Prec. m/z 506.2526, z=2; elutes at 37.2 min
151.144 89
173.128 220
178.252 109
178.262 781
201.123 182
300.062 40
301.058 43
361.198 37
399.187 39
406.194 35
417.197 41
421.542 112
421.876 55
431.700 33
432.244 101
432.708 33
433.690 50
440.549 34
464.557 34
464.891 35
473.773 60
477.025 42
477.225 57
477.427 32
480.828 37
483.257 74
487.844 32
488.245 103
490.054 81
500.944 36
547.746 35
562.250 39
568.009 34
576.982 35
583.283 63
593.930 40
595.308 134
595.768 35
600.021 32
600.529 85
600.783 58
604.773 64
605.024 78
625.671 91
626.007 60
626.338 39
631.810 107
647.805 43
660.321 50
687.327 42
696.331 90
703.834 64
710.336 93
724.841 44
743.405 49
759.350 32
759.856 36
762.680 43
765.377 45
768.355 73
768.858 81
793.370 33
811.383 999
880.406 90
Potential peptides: {"TVTDYGKDL": "secure, 99%"}
Mods: none; Elemental formula: C44H70N10O17; Precursor error: -1.4 ppm; Explained intensity: 37%; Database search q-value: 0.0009; Protein match: Apolipoprotein A-II (APOA2, P02652); Organism: Homo sapiens; Order not shown by the fragments: T1-V2, G6-K7
Interpreted peaks:
a_2: 173.128
b_2: 201.123
b_4-H2O: 399.187
y_7^2: 406.194
b_4: 417.197
b_8-H2O^2: 431.700
y_4: 432.244
b_5-H2O: 562.250
y_5: 595.308
y_6: 710.336
b_7: 765.377
y_7-H2O: 793.370
y_7: 811.383
b_8: 880.406

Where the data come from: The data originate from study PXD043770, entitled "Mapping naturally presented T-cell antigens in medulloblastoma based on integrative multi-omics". Sample from Homo sapiens. The sample: material: brain tumor tissue; clinical group: medulloblastoma; extract: HLA class I immunoprecipitation (W6/32). The experiment did not involve protease digestion of the sample. How were the spectra acquired? On Orbitrap Fusion Lumos, using CID.